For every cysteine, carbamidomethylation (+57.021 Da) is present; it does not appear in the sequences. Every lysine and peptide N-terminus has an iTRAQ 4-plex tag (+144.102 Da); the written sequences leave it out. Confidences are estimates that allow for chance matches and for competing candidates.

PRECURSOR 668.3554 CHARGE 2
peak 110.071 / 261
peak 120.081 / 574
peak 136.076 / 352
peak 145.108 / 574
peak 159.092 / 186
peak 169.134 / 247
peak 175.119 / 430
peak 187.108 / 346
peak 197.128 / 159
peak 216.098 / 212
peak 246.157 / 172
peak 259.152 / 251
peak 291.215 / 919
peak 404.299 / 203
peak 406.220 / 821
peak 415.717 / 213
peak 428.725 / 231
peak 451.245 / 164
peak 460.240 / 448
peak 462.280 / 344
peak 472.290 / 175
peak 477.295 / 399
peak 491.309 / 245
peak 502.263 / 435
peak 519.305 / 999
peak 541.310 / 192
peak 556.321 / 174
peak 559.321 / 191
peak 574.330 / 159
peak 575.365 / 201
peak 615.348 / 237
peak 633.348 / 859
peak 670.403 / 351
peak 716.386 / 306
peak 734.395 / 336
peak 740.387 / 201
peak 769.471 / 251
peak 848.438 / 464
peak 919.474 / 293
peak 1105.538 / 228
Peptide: NFINTNAADVI - 0.99
Calculated mass: 1334.6952 Da; Mass error: +0.8 ppm; Intensity explained: 45%; Bond coverage: 8 of 10; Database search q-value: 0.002; Cleavage: one end was not made by the enzyme; Order not shown by the fragments: A8-D9, V10-I11
Peak annotations: immonium F (120.081); tag ion (145.108); internal-NT (216.098); b1 (259.152); b2 (406.220); a3 (491.309); b3 (519.305); b4 (633.348); b5-H2O (716.386); b5 (734.395); b6 (848.438); b7 (919.474); b9 (1105.538)

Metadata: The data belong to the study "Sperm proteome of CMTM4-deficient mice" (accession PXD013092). Origin (species): Mus musculus. Sample details: material: sperm; itraq mix: Cmtm4 knockout and wild type. The proteins underwent trypsin digestion. Mass spectrometer: Q Exactive.